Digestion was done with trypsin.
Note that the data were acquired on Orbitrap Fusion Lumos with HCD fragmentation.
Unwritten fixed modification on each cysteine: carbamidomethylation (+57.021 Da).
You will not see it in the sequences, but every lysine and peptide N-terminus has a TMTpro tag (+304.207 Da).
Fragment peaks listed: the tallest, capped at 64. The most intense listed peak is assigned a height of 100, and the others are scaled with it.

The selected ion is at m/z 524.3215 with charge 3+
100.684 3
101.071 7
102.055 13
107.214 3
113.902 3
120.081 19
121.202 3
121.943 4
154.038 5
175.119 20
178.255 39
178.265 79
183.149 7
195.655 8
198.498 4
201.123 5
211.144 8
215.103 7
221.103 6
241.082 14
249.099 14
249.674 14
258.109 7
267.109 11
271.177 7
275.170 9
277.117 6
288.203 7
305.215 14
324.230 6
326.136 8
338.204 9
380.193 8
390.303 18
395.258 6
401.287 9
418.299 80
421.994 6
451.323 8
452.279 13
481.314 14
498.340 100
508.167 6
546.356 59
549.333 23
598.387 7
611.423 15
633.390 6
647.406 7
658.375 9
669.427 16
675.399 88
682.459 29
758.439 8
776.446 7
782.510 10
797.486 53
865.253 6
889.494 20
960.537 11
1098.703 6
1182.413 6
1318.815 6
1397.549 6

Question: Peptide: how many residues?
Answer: It contains 11 residues.

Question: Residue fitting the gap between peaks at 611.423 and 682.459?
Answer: Gap of 71.036 observed, consistent with residue mass 71.037 for alanine (A).

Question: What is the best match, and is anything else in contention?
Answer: IQEVDALPILR, probability 99%

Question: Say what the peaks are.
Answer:
  101.071 imm(Q)
  102.055 imm(E)
  175.119 y1
  183.149 int(LP-CO)
  211.144 int(LP)
  215.103 int(VD)
  249.674 y4(2+)
  258.109 int(QE)
  271.177 y2-NH3
  288.203 y2
  305.215 intact tag
  324.230 int(LPI)
  390.303 a1
  401.287 y3
  418.299 b1
  481.314 y4-NH3
  498.340 y4
  546.356 b2
  611.423 y5
  647.406 a3
  658.375 b3-NH3
  675.399 b3
  682.459 y6
  797.486 y7
  889.494 b5
  960.537 b6

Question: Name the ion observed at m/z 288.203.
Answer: mz=288.203; ion=y2; description=the last 2 residues (LR), charge 1+